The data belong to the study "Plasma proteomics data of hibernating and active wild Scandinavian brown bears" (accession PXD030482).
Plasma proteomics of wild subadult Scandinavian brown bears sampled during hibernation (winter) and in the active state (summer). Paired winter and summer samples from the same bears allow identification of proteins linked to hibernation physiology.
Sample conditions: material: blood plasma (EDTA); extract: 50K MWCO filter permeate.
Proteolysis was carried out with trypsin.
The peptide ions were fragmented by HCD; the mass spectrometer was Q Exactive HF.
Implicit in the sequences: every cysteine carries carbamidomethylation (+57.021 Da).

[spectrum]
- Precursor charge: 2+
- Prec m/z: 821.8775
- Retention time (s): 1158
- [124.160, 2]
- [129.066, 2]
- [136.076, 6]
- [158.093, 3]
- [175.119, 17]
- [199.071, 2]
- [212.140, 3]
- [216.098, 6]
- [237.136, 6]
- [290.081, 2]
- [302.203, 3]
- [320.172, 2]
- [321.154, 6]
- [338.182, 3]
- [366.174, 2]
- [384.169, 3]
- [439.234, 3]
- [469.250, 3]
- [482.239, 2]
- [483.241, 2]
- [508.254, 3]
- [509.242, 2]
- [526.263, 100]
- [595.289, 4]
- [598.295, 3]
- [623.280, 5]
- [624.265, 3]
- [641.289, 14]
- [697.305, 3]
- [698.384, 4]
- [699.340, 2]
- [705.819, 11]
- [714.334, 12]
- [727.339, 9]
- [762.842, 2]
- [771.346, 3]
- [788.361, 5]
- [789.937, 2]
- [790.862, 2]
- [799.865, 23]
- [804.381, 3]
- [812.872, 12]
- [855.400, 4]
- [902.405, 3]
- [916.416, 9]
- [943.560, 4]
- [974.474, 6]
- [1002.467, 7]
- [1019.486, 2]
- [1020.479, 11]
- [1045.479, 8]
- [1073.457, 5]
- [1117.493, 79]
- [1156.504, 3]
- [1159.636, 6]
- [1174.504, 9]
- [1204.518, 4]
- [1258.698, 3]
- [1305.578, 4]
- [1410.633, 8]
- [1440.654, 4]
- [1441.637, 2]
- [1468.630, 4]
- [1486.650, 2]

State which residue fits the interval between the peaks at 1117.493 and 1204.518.
A gap of 87.025 fits serine (S), residue mass 87.032.

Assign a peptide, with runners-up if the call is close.
TNPREEQFN(deam)STYR 0.99

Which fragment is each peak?
- immonium Y, 136.08
- y1-NH3, 158.09
- y1, 175.12
- b2-NH3, 199.07
- b2, 216.10
- y2-H2O, 320.17
- y2-NH3, 321.15
- y2, 338.18
- y3, 439.23
- b4, 469.25
- y4-H2O, 508.25
- y4-NH3, 509.24
- y4, 526.26
- b5, 598.30
- y5-H2O, 623.28
- y5-NH3, 624.27
- y5, 641.29
- a6, 699.34
- y11-NH3(2+), 705.82
- y11(2+), 714.33
- b6, 727.34
- y12-NH3(2+), 762.84
- y12(2+), 771.35
- y6, 788.36
- p-H2O(2+), 812.87
- b7, 855.40
- y7, 916.42
- a8, 974.47
- b8, 1002.47
- b9, 1117.49
- y9-H2O, 1156.50
- y9, 1174.50
- b10, 1204.52
- b11, 1305.58
- y11-NH3, 1410.63
- b12, 1468.63

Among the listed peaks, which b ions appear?
b2, b4, b5, b6, b7, b8, b9, b10, b11 and b12.

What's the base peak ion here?
Identity of m/z 526.263: y4 - the last 4 residues (STYR), charge 1+.